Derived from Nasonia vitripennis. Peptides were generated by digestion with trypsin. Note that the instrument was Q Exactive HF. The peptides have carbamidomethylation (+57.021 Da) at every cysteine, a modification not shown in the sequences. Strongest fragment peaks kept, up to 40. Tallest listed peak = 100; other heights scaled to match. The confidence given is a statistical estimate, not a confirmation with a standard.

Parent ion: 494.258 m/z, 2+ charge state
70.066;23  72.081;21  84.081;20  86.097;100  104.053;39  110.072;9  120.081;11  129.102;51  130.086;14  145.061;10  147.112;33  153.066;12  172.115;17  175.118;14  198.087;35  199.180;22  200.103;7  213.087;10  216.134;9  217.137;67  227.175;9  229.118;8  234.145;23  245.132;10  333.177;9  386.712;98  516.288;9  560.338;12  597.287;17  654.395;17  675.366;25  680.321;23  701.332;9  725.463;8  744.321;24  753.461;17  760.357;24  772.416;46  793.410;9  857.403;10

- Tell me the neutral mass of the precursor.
  986.501 Da, which is the difference m/z − 1.00728 multiplied by 2.

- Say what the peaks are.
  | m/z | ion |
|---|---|
| 147.112 | y1 +K |
| 560.338 | y5 |
| 675.366 | y6 +D |
| 772.416 | y7 +P |
| 386.712 | y7^2 |
| 145.061 | b2 +GS |
| 129.102 | y1-H2O |
| 130.086 | y1-NH3 |
| 198.087 | b3-H2O |
| 213.087 | int PD |
| 70.066 | imm. P |
| 72.081 | imm. V |
| 84.081 | imm. K-NH3 |
| 86.097 | imm. L/I |

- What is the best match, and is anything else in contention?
  * GSAPDVNSIK	95%
Probably co-isolated: MLM(ox)TYGEK (2+, m/z 494.73): b2 245.132, y3 333.177, y5 597.287, y6 744.321, y7 857.403